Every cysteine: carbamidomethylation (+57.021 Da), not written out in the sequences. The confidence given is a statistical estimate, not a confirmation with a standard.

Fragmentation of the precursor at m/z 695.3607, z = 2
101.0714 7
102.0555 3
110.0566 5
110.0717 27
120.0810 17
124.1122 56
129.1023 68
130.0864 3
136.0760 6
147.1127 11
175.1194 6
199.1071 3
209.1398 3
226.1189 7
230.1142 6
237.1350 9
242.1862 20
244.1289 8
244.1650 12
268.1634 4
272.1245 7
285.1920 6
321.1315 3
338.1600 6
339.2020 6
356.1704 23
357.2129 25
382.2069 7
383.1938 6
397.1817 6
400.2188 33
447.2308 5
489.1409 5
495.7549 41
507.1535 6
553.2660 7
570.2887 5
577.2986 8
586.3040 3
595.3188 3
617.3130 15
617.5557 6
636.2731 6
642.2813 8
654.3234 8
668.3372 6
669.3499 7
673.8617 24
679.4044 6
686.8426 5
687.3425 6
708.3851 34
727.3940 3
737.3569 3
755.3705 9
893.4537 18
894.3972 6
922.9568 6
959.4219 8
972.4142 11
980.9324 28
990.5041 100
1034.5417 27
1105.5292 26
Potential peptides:
1. [Carbamyl]-LKDPPQGYFGPK - 99%
Mods: carbamylation on the N-terminus
Molecular formula: C65H96N16O18
Precursor neutral mass: 1388.707 Da
Marked peaks: y1 +K = 147.11, y2 +P = 244.17, y6 = 668.34, y8 +PQ = 893.45, y8++ = 447.23, y9 +P = 990.50, y9++ = 495.75, y10 +D = 1105.53, y10++ = 553.27, y11++ +K = 617.31, b2 +[Carbamyl]-LK = 285.19, b3 +D = 400.22, y1-NH3 = 130.09, b2-NH3 = 268.16, b3-H2O = 382.21, b3-NH3 = 383.19, b5-NH3 = 577.30, a1 = 129.10, prec-NH3++ = 686.84, int. PQ = 226.12, int. KD = 244.13, immonium Q = 101.07, immonium F = 120.08, immonium Y = 136.08, prec-NH3++ isotope = 687.34

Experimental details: Material from Homo sapiens was analysed. Conditions of this sample: strain: U2OS; treatment: hydroxyurea; time: 24 h; extract: His10-SUMO-2 conjugate purification (denaturing). Digestion was done with trypsin. The experiment used HCD for fragmentation.